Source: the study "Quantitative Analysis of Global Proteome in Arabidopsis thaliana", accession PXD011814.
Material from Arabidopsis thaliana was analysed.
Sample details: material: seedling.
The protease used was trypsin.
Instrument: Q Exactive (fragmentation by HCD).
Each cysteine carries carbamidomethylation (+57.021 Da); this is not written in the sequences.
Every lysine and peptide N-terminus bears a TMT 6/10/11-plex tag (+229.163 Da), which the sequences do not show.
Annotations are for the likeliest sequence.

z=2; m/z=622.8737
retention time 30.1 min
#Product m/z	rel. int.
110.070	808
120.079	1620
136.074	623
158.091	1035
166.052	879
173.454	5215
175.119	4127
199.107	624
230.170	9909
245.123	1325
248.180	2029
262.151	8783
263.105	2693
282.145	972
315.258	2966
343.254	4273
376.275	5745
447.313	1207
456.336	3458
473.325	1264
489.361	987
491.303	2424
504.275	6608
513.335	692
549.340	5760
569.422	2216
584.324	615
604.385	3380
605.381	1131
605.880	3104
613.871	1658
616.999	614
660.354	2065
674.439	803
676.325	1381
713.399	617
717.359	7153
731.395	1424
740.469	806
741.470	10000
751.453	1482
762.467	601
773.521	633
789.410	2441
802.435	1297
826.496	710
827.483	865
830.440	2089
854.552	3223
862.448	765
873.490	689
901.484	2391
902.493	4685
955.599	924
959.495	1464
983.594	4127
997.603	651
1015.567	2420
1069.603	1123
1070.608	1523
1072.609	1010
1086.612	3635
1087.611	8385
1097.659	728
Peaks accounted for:
175.119: y1 +R
262.151: y2 +S
504.275: y4 +LE
676.325: y6 +GD
789.410: y7 +L
902.493: y8 +L
343.254: b1 +L
456.336: b2 +L
569.422: b3 +L
741.470: b5 +GD
854.552: b6 +L
983.594: b7 +E
158.091: y1-17
245.123: y2-17
315.258: a1
955.599: a7
613.871: precursor-18^2+
230.170: cleaved tag
Putative peptide: LLLGDLESR - 0.99
PTMs: only the fixed ones | Cleavages seen: 7 of 8 | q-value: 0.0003 | Observed mass: 1243.733 Da